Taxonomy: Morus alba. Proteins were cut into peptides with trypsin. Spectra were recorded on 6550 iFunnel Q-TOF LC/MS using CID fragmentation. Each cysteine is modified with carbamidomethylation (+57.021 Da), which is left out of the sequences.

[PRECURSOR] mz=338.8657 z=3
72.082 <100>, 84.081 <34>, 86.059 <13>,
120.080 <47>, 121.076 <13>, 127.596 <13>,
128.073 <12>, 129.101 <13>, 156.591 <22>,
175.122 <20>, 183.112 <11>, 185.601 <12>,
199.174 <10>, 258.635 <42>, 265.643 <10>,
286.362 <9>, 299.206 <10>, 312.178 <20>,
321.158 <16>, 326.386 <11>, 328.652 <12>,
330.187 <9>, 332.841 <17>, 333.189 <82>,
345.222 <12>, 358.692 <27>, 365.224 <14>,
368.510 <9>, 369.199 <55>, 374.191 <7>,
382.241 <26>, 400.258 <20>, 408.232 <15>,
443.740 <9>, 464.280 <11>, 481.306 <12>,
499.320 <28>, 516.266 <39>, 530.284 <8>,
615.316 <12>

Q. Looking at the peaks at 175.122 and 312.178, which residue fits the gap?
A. Observed 137.056, residue mass 137.059, matched to histidine (H).

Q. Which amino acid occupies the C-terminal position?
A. R = arginine.

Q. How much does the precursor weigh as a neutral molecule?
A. That works out to 1013.575 Da: (m/z − 1.00728) × 3.

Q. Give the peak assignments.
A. 72.08 (imm. V); 333.19 (precursor-NH3+++); 369.20 (y3+); 120.08 (imm. F); 258.64 (y4++); 516.27 (y4+); 84.08 (imm. K-NH3); 499.32 (b5+); 358.69 (y6++); 382.24 (b4-H2O+); 156.59 (y2++); 175.12 (y1+); 400.26 (b4+); 312.18 (y2+); 408.23 (y7++); 481.31 (b5-H2O+); 183.11 (b2-NH3+); 299.21 (b3+); 443.74 (y8++)

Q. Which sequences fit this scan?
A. KAVTVFGHR
Confidence: 0.99

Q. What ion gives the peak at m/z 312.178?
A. m/z 312.178 is labelled y2+, which refers to the last 2 residues (HR), charge 1+.

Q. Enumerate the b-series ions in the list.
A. b3, b4 and b5.

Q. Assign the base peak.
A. The peak at m/z 72.082 is the ion imm. V, which here means the immonium ion of valine.

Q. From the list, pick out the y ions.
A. y1, y2, y3, y4, y6, y7 and y8.